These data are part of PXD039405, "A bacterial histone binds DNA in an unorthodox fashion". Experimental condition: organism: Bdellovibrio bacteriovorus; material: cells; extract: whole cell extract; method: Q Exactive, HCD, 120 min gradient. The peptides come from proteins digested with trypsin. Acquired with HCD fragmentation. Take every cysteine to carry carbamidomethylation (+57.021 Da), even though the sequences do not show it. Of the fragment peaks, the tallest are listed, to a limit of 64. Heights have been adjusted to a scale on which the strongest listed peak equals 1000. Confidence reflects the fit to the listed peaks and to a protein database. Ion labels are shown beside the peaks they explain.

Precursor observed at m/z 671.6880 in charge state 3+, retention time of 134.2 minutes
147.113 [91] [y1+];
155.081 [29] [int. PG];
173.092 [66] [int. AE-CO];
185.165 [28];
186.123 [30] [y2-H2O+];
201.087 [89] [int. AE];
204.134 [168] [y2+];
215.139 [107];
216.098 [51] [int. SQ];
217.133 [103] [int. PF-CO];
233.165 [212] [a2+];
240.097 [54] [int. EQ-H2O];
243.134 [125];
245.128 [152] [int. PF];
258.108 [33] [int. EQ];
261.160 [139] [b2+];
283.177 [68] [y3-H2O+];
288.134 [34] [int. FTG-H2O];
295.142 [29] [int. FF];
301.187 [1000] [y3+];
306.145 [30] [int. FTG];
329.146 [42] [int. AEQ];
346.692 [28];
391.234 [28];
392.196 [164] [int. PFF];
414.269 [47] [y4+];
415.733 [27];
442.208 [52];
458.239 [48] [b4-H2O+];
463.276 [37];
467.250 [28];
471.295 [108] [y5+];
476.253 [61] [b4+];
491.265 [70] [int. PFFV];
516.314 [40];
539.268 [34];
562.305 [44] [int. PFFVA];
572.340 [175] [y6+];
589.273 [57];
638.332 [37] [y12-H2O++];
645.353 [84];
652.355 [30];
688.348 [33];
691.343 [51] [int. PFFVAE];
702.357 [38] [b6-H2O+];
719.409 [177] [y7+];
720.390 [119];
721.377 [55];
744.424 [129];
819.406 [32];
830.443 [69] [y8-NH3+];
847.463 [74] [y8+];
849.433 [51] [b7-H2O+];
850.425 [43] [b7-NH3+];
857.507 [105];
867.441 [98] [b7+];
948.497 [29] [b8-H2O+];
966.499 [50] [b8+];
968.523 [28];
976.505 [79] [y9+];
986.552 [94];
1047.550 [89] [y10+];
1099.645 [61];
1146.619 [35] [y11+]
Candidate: FLSQPFFVAEQFTGLPGK - confident
Modifications: none
Chemical formula: C98H141N21O25
Precursor mass error: +0.7 ppm
Cleavages seen: 13 of 17
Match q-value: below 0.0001
Protein match: ATP synthase subunit beta (atpD, Q6MGM7)
Species: Bdellovibrio bacteriovorus
Measured neutral mass: 2012.042 Da